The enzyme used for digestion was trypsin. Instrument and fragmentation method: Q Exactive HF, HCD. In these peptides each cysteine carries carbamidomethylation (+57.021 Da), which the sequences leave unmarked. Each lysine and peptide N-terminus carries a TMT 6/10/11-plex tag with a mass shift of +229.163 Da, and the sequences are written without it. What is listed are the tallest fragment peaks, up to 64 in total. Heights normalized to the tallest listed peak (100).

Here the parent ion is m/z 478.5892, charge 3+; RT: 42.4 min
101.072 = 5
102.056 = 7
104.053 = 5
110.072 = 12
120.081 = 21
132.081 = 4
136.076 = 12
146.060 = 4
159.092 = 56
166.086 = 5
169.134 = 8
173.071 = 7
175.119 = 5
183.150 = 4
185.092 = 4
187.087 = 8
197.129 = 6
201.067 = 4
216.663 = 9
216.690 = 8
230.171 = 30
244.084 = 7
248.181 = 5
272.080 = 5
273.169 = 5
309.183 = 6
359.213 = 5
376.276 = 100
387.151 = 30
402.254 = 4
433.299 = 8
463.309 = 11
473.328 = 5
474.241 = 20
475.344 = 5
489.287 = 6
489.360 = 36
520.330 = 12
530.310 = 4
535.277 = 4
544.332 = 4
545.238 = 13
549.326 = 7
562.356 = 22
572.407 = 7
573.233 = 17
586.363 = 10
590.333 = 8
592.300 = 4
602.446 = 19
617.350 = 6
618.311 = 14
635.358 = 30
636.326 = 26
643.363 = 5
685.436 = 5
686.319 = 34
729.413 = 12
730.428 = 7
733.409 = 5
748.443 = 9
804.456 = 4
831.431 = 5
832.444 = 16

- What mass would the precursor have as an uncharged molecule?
  Neutral mass: 1432.746 Da; formula: (m/z − 1.00728) × 3.

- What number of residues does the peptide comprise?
  Residues: 7.

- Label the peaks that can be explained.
  376.276,y1 +K
562.356,y2 +W
359.213,b1 +E
474.241,b2 +D
686.319,b4 +PD
273.169,y2-NH3^2+
730.428,y3-H2O
102.056,E immonium
159.092,W immonium
230.171,cleaved tag

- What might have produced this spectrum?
  EDPDWWK
Assignment confidence: confident
Probably co-isolated: SMSTPVILK, 3+, precursor 478.63. Ions: y2 489.360, b3 535.277, y3 602.446, b4 636.326, b6 832.444